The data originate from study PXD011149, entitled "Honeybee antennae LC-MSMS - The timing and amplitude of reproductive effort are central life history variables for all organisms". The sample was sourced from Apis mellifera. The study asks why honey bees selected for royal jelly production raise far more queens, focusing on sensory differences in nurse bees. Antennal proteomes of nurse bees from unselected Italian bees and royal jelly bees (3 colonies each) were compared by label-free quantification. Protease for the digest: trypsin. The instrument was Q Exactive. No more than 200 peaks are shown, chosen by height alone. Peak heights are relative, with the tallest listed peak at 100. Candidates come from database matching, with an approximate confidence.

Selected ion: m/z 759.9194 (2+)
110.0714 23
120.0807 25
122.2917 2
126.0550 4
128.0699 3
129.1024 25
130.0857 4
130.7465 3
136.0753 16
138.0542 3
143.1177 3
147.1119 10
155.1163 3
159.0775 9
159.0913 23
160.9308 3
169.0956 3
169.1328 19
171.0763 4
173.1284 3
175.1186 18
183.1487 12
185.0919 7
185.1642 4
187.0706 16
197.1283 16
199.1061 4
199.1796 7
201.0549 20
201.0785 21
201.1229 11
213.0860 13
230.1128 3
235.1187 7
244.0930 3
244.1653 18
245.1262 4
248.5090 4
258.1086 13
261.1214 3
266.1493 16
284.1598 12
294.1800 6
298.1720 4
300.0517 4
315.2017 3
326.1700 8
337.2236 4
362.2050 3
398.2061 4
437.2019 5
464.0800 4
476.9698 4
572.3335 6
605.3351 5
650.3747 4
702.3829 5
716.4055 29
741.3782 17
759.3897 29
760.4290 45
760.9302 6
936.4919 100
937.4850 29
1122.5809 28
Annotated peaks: 175.1186 = y1, 605.3351 = y5, 936.4919 = y8, 1122.5809 = y10, 716.4055 = y13^2+, 201.1229 = b2, 298.1720 = b3, 173.1284 = a2, 266.1493 = internal PVS-18, 284.1598 = internal PVS, 120.0807 = Imm-F
Matches:
#1 SLPVSVPSFPSFVR: almost certain
Formula: C72H111N17O19 | Mass error: +0.0 ppm | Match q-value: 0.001 | Source protein: Uncharacterized protein LOC551512 (LOC551512, A0A7M7GLY7) | Protein positions: 344-357 | Species: Apis mellifera | Residues whose order the peaks leave open: S5-V6, P7-F9, P10-V13